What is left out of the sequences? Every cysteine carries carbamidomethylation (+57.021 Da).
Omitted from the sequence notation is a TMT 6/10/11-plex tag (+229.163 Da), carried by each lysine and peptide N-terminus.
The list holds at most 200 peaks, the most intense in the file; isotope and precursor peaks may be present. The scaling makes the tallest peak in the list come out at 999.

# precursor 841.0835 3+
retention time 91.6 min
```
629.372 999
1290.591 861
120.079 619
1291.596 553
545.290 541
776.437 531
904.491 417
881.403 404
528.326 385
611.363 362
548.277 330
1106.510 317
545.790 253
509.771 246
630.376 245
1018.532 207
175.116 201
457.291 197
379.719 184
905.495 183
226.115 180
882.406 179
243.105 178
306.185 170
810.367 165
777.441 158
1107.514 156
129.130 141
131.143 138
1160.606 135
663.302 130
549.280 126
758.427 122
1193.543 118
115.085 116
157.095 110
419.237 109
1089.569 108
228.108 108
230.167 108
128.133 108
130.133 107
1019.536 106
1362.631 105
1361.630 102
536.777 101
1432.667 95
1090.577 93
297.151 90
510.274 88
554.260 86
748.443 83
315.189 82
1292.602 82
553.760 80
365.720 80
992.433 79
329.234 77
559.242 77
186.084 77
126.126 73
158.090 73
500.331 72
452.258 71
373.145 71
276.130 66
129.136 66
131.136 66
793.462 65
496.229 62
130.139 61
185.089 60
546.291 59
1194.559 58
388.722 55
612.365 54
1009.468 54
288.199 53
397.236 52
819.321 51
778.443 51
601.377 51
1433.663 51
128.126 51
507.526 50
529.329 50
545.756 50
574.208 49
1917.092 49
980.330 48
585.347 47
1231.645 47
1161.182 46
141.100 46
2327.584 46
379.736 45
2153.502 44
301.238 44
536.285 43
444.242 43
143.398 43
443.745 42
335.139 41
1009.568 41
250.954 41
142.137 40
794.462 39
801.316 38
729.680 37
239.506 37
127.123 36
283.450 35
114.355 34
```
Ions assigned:
175.116,y1
288.199,y2
419.237,y3
548.277,y4
663.302,y5
810.367,y6
881.403,y7
1009.468,y8
1106.510,y9
553.760,y9^2+
1193.543,y10
1290.591,y11
1361.630,y12
1432.667,y13
329.234,b1
457.291,b2
528.326,b3
629.372,b4
776.437,b5
904.491,b6
1018.532,b7
1089.569,b8
1160.606,b9
1231.645,b10
158.090,y1-17
992.433,y8-17
496.229,y8-18^2+
611.363,b4-18
758.427,b5-18
301.238,a1
500.331,a3
601.377,a4
748.443,a5
157.095,int. PS-28
185.089,int. PS
186.084,int. NA
226.115,int. PQ
243.105,int. QN
276.130,int. FQ
297.151,int. PQA
559.242,int. PQAFD
120.079,Imm-F
230.167,cleaved tag
126.126,tag reporter
127.123,tag reporter
128.126,tag reporter
128.133,tag reporter
129.130,tag reporter
129.136,tag reporter
130.133,tag reporter
130.139,tag reporter
131.136,tag reporter
131.143,tag reporter
529.329,b3 isotope
549.280,y4 isotope
554.260,y9^2+ isotope
612.365,b4-18 isotope
630.376,b4 isotope
777.441,b5 isotope
778.443,b5 2nd isotope
882.406,y7 isotope
905.495,b6 isotope
1019.536,b7 isotope
1090.577,b8 isotope
1107.514,y9 isotope
1291.596,y11 isotope
1292.602,y11 2nd isotope
1362.631,y12 isotope
1433.663,y13 isotope
Interpretation: VQATFQNAAAPSPQAFDEMLR [99%]
PTMs: only the fixed ones; Molecular formula: C108[13C]4H174N29[15N]O34S; Error: -13.8 ppm; Matched intensity: 77%; From protein: F-box only protein 31 (Fbxo31, Q3TQF0); Protein positions: 480-500; Species: Mus musculus; Residues the ladder does not order: none

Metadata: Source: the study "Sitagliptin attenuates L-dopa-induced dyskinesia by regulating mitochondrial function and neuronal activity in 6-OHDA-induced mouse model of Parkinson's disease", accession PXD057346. Sample species: Mus musculus. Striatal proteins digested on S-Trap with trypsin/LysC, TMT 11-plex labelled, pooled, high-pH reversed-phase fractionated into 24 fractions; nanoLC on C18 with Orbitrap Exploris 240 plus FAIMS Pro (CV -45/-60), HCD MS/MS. Sample conditions: run type: fraction series; material: striatum; mixed conditions: vehicle + L-dopa and sitagliptin + L-dopa; fraction: fraction 03. The peptides result from digestion with trypsin. The instrument in this experiment was Orbitrap Exploris 240; ions were fragmented by HCD.